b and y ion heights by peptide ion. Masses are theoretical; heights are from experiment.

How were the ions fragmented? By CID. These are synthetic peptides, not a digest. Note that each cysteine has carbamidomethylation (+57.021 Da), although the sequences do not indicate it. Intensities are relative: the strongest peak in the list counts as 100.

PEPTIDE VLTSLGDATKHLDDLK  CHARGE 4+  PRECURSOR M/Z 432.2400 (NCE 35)
213.1598[8] [b2]
260.1969[15] [y2]
347.5294[3] [y9^3+]
375.2238[2] [y3]
404.8788[2] [y11^3+]
471.5842[4] [y13^3+]
485.2718[1] [y8^2+]
490.2508[9] [y4]
505.2667[100] [y14^3+]
542.9614[6] [y15^3+]
578.3038[1] [y10^2+]
606.8146[3] [y11^2+]
663.3566[4] [y12^2+]
706.8726[2] [y13^2+]

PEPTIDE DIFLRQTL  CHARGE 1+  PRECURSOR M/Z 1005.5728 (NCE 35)
376.1867[3] [b3]
489.2708[1] [b4]
517.3093[2] [y4]
630.3933[2] [y5]
645.3719[12] [b5]
773.4304[4] [b6]
777.4617[7] [y6]
874.4781[4] [b7]
890.5458[100] [y7]

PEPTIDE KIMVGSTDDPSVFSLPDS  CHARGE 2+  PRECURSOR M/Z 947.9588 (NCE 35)
318.1296[40] [y3]
373.2268[2] [b3]
431.2137[7] [y4]
472.2952[4] [b4]
518.2457[4] [y5]
529.3167[1] [b5]
616.3487[3] [b6]
665.3141[17] [y6]
689.3396[3] [b13^2+]
717.3964[3] [b7]
732.8556[4] [b14^2+]
764.3825[1] [y7]
789.3976[13] [b15^2+]
832.4233[6] [b8]
837.9240[4] [b16^2+]
851.4146[2] [y8]
895.4375[13] [b17^2+]
1044.5031[1] [b10]
1063.4943[4] [y10]
1131.5350[2] [b11]
1178.5211[1] [y11]
1230.6035[37] [b12]
1279.5688[2] [y12]
1377.6719[16] [b13]
1423.6223[4] [y14]
1464.7039[9] [b14]
1522.6908[2] [y15]
1577.7880[100] [b15]

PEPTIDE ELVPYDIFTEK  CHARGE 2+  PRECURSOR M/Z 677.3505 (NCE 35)
243.1339[8] [b2]
342.2024[12] [b3]
376.6949[1] [y6^2+]
377.2031[1] [y3]
506.7529[76] [y8^2+]
524.2715[4] [y4]
556.2871[11] [y9^2+]
637.3555[2] [y5]
752.3825[3] [y6]
915.4458[2] [y7]
1012.4986[100] [y8]
1111.5670[7] [y9]

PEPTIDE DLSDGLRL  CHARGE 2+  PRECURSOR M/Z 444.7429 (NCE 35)
132.1019[1] [y1]
229.1183[37] [b2]
229.6579[3] [y4^2+]
288.2030[10] [y2]
316.1503[9] [b3]
330.6874[3] [y6^2+]
379.1956[9] [b7^2+]
401.2871[3] [y3]
431.1772[6] [b4]
458.3085[11] [y4]
488.1987[1] [b5]
573.3355[19] [y5]
601.2828[5] [b6]
660.3675[100] [y6]
757.3839[8] [b7]

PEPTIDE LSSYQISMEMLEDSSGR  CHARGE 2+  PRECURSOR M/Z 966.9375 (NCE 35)
319.1725[3] [y3]
406.2045[9] [y4]
512.2242[8] [y9^2+]
521.2314[16] [y5]
579.2773[8] [b5]
650.2740[28] [y6]
692.3614[13] [b6]
741.8318[2] [y13^2+]
763.3581[23] [y7]
779.3934[5] [b7]
823.3635[4] [y14^2+]
866.8795[3] [y15^2+]
894.3986[29] [y8]
910.4339[7] [b8]
1023.4412[33] [y9]
1039.4764[9] [b9]
1154.4817[25] [y10]
1170.5170[9] [b10]
1241.5137[100] [y11]
1283.6011[12] [b11]
1354.5978[36] [y12]
1412.6436[9] [b12]
1482.6562[13] [y13]
1527.6705[7] [b13]
1614.7026[3] [b14]
1645.7196[2] [y14]
1701.7346[2] [b15]

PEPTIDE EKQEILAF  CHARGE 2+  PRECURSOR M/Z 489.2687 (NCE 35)
166.0863[100] [y1]
237.1234[92] [y2]
258.1448[1] [b2]
350.2074[52] [y3]
371.2107[3] [b6^2+]
386.2034[3] [b3]
406.7292[30] [b7^2+]
424.7475[3] [y7^2+]
463.2915[16] [y4]
515.2460[6] [b4]
592.3341[9] [y5]
628.3301[25] [b5]
720.3926[9] [y6]
741.4141[30] [b6]
812.4512[61] [b7]

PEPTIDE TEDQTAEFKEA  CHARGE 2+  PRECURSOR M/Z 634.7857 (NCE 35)
219.0975[7] [y2]
231.0975[24] [b2]
346.1245[14] [b3]
347.1925[43] [y3]
398.1978[3] [y7^2+]
474.1831[16] [b4]
494.2609[68] [y4]
519.7405[4] [y9^2+]
525.7405[5] [b9^2+]
575.2308[19] [b5]
584.2618[7] [y10^2+]
590.2618[100] [b10^2+]
623.3035[35] [y5]
646.2679[14] [b6]
694.3406[45] [y6]
775.3104[36] [b7]
795.3883[37] [y7]
922.3788[43] [b8]
923.4469[31] [y8]
1038.4739[84] [y9]
1050.4739[37] [b9]
1179.5165[2] [b10]

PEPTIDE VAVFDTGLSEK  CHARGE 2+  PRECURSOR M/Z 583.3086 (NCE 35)
171.1128[7] [b2]
270.1812[17] [b3]
363.1874[17] [y3]
417.2496[9] [b4]
476.2715[4] [y4]
498.2558[62] [y9^2+]
532.2766[9] [b5]
533.2930[15] [y5]
633.3243[6] [b6]
634.3406[17] [y6]
690.3457[3] [b7]
749.3676[43] [y7]
803.4298[12] [b8]
890.4618[2] [b9]
896.4360[100] [y8]
995.5044[72] [y9]
1019.5044[2] [b10]
1066.5415[8] [y10]

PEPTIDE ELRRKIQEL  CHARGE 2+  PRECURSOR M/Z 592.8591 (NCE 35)
243.1339[2] [b2]
389.2031[3] [y3]
398.7612[2] [b6^2+]
399.2350[2] [b3]
462.7905[11] [b7^2+]
471.7958[16] [y7^2+]
502.2871[3] [y4]
527.3118[45] [b8^2+]
528.3378[100] [y8^2+]
555.3362[3] [b4]
630.3821[4] [y5]
786.4832[3] [y6]